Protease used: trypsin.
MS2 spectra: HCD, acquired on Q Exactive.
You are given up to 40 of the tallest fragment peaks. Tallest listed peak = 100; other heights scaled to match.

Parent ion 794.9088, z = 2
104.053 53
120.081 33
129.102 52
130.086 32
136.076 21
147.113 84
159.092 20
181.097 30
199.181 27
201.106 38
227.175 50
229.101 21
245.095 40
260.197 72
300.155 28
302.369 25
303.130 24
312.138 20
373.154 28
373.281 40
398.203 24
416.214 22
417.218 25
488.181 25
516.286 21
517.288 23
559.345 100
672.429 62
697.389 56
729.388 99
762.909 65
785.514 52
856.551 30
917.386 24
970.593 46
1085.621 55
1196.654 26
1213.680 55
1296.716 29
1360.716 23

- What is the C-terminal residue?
  K, lysine.

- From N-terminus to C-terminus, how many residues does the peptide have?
  Residue count: 14.

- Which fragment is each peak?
  imm M 104.053, y1-18 129.102, y1-17 130.086, y1 147.113, int LL-28 199.181, a2 201.106, int LL 227.175, b2 229.101, int PM[Oxidation] 245.095, y2 260.197, int LGE 300.155, b3-64 312.138, int PM[Oxidation]Q 373.154, y3 373.281, int PM[Oxidation]QD 488.181, y5 559.345, y6 672.429, y13-64^2 697.389, y13^2 729.388, precursor-64^2 762.909, y7 785.514, y8 856.551, b8 917.386, y9 970.593, y10 1085.621, y11-17 1196.654, y11 1213.680, y12-64 1296.716, y12 1360.716

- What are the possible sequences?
  MPM[Oxidation]QDNALLGELLK (98%)